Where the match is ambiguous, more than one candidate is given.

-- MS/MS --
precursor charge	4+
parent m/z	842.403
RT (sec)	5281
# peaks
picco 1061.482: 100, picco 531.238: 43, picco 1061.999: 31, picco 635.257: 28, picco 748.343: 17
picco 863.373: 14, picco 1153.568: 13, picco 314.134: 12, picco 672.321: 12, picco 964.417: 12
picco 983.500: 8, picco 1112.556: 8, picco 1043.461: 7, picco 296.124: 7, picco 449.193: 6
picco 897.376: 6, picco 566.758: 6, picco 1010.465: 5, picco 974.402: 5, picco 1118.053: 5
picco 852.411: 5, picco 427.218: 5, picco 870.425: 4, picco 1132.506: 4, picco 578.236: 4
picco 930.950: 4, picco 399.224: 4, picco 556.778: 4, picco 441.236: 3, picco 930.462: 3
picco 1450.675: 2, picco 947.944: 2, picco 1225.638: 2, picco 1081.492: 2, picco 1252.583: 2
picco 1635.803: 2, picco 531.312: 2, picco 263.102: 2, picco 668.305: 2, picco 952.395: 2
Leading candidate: LDEKGEPTLELNDKGGYFDLAPTDLGENC[Carbamidomethyl]R
Probability: 0.90
Calculated monoisotopic mass: 3365.5722 Da | Share of listed intensity explained: 83% | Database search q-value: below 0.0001 | Protein: Glutamine synthetase (glnA, P12425) | Protein's organism: Bacillus subtilis
Marked peaks:
449.193,y3
578.236,y4
635.257,y5
748.343,y6
863.373,y7
964.417,y8
1061.482,y9
531.238,y9++
1132.506,y10
566.758,y10++
672.321,b6
870.425,b8
983.500,b9
1112.556,b10
556.778,b10++
1225.638,b11
930.462,b17++
1118.053,b20++
1153.568,b21++
1043.461,y9-H2O
947.944,y17-H2O++
852.411,b8-H2O
263.102,int(FD)
296.124,int(PTD-H2O)
314.134,int(PTD)
427.218,int(PTDL)
441.236,int(EPTL)

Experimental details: Organisms in this study: Escherichia coli and Bacillus subtilis subsp. subtilis 6051-HGW. Conditions of this sample: strain: ATCC 6051; material: cells; medium: Bacillus minimal medium with glucose; treatment: glucose-2-13C labeling; dose: 0% 13C2 glucose (natural abundance). Protease used: trypsin. Mass spectrometer: Q Exactive Plus. Fragmentation method: HCD.